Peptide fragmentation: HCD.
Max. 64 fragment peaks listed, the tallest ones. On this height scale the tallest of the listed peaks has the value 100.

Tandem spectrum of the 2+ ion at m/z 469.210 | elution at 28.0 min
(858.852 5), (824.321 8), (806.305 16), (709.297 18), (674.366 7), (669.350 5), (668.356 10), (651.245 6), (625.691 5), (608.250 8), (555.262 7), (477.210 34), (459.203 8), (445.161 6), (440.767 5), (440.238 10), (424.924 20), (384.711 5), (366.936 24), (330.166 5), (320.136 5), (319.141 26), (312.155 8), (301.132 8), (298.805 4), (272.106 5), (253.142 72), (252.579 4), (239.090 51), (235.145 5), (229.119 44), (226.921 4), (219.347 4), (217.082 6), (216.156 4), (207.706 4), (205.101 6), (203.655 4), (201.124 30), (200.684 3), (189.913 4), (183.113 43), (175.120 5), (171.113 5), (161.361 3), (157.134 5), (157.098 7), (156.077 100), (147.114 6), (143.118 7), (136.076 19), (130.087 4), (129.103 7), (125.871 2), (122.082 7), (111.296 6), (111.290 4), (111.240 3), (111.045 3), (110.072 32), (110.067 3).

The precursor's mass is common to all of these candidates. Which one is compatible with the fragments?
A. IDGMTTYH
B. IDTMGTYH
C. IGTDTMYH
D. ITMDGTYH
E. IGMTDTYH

IDTMGTYH, listed as B.

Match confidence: confident
Peaks accounted for:
ion	m/z
y1	156.077
b2	229.119
y4	477.210
imm. H	110.072
a2	201.124
y2	319.141
imm. Y	136.076
y6	709.297
y2-H2O	301.132
y7	824.321
b3-H2O	312.155
y5	608.250
y4-H2O	459.203
internal DT	217.082
b3	330.166